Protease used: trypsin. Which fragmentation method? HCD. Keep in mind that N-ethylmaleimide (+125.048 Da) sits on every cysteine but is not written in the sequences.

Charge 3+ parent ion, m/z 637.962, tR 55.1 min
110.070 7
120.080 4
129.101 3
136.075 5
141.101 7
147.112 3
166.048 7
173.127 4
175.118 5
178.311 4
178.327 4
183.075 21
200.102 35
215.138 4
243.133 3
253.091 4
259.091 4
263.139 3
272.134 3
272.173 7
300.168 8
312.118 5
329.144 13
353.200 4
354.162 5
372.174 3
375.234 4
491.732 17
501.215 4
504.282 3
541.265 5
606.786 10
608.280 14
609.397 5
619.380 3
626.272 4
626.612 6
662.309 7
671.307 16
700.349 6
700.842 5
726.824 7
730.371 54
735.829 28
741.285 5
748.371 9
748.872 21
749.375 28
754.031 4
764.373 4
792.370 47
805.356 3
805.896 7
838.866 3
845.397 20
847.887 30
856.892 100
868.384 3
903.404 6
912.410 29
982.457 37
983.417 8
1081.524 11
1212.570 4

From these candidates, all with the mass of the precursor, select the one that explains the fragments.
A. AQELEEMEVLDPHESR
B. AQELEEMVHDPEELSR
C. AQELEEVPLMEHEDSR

Choice B, AQELEEMVHDPEELSR. Matches (b and y ions) = 11 for A, 17 for B and 9 for C.

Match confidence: 99%
Fragment matches: 175.118 is y1+, 375.234 is y3+, 504.282 is y4+, 730.371 is y6+, 845.397 is y7+, 982.457 is y8+, 491.732 is y8++, 1081.524 is y9+, 541.265 is y9++, 1212.570 is y10+, 606.786 is y10++, 671.307 is y11++, 735.829 is y12++, 792.370 is y13++, 856.892 is y14++, 200.102 is b2+, 329.144 is b3+, 726.824 is y12-H2O++, 847.887 is y14-H2O++, 183.075 is b2-NH3+, 312.118 is b3-NH3+, 912.410 is b8-H2O+, 215.138 is internal EL-CO, 243.133 is internal EL, 253.091 is internal HD, 259.091 is internal EE, 372.174 is internal ELE, 501.215 is internal ELEE, 110.070 is imm(H)